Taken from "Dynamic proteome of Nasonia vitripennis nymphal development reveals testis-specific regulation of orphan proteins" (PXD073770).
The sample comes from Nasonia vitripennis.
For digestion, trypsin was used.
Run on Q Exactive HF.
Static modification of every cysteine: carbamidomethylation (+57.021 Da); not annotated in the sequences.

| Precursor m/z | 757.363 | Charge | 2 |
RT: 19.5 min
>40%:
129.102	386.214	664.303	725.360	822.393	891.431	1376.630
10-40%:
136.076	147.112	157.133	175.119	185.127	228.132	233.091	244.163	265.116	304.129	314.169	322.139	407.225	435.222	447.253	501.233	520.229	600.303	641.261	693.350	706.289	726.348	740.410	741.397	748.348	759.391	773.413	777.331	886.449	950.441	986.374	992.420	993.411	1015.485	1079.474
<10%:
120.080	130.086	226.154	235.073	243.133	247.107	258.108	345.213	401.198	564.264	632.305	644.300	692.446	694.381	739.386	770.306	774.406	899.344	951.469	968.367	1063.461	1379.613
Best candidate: YSALEQPM[Oxidation]QM[Oxidation]RK
Confidence: 99%
Other contenders: none in contention
Modifications: oxidation on M8 and oxidation on M10
Molecular formula: C63H104N18O21S2
Theoretical neutral mass: 1512.7065 Da
Share of listed intensity explained: 34%
Backbone bonds with an ion: 6 of 11
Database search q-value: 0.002
Precursor neutral mass: 1512.711 Da
Order taken from the database: Y1-S2, P7-R11
Ions assigned:
* 129.10 = y1-H2O
* 130.09 = y1-NH3
* 136.08 = immonium Y
* 147.11 = y1
* 233.09 = b2-H2O
* 304.13 = b3-H2O
* 314.17 = ALE internal
* 322.14 = b3
* 401.20 = SALE internal
* 407.23 = a4
* 435.22 = b4
* 564.26 = b5
* 632.31 = y10 2+
* 725.36 = precursor-CH4SO 2+
* 748.35 = precursor-H2O 2+
* 822.39 = y6
* 886.45 = y7-CH4SO
* 950.44 = y7